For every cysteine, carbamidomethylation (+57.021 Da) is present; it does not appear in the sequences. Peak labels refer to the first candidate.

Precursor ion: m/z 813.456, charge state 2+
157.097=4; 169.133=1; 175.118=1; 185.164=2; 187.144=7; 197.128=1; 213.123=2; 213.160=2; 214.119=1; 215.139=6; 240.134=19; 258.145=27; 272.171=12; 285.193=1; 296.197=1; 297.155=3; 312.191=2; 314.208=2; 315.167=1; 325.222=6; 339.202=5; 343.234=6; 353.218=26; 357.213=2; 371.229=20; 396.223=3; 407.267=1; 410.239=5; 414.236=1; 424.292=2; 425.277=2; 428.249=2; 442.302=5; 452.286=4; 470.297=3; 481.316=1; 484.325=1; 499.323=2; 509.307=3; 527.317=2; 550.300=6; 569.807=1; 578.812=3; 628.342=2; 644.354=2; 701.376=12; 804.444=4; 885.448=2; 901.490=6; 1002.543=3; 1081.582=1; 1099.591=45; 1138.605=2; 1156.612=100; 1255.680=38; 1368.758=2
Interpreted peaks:
ion	m/z
y1	175.118
y2	272.171
y4	484.325
y5	644.354
y6	701.376
y8	901.490
y9	1002.543
y10	1099.591
y10++	550.300
y11	1156.612
y11++	578.812
y12++	628.342
y13	1368.758
b2	157.097
b3	258.145
b4	371.229
b5	470.297
b6	527.317
b13	1255.680
y10-H2O	1081.582
y11-H2O	1138.605
y11-H2O++	569.807
b3-H2O	240.134
b4-H2O	353.218
b5-H2O	452.286
b6-H2O	509.307
a4	343.234
a5	442.302
a6	499.323
precursor-H2O++	804.444
internal-VP-CO	169.133
internal-IV-CO	185.164
internal-TI-CO	187.144
internal-VP	197.128
internal-IV	213.160
internal-TI	215.139
internal-VTI-H2O	296.197
internal-VTI	314.208
Candidate: GVTIVGPTSLGCIVPR (near certain)
Modifications: only the fixed ones; Molecular formula: C71H124N20O21S; Calculated mass: 1624.8971 Da; Explained intensity: 90%; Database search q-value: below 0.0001; Protein match: Succinyl-CoA ligase alpha subunit (sucD1, O67729); Position in protein: 147-162; Stretches of unproven order: G1-V2, S9-L10

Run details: The sample analysed here came from Aquifex aeolicus. Recorded for this sample: strain: VF5; material: cells; medium: SME mineral medium with thiosulfate under H2/CO2; time: late exponential phase; extract: total protein extract (5% SDS), S-Trap digestion. Protease: trypsin. Recorded with HCD fragmentation (instrument: Q Exactive).